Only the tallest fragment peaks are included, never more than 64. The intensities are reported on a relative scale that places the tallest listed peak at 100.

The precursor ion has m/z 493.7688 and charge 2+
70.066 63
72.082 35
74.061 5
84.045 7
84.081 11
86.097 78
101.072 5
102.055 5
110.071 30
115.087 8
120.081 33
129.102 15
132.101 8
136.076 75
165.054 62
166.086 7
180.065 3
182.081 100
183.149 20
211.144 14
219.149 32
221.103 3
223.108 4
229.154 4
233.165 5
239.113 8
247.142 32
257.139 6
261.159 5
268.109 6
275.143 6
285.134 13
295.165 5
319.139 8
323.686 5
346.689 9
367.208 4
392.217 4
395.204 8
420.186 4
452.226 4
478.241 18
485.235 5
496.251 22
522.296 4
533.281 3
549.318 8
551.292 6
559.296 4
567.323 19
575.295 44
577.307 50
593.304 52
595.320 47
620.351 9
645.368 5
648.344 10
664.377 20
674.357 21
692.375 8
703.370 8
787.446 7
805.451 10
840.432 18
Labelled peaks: 182.081 y1, 86.097 imm L/I, 136.076 imm Y, 70.066 imm P, 577.307 b6-H2O, 595.320 b6, 72.082 imm V, 110.071 imm H, 496.251 b5, 674.357 b7-H2O, 183.149 internal-PI-CO, 664.377 a7, 567.323 a6, 478.241 b5-H2O, 129.102 a2, 211.144 internal-PI, 805.451 b8, 346.689 b7++, 692.375 b7, 239.113 internal-TH, 395.204 b4, 787.446 b8-H2O, 295.165 y2, 74.061 imm T, 367.208 a4, 392.217 y3, 221.103 internal-TH-H2O
Leading candidate: GVTHTVPIY
How sure: secure
PTMs: none
Formula: C46H71N11O13
Explained intensity: 61%
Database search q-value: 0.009
Neutral mass: 985.523 Da
Stretches of unproven order: G1-H4

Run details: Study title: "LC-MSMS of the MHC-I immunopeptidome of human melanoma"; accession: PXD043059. Source species: Homo sapiens. Sample conditions: extract: MHC class I immunoprecipitated peptides. No protease was added before measurement. Instrument for these spectra: orbitrap.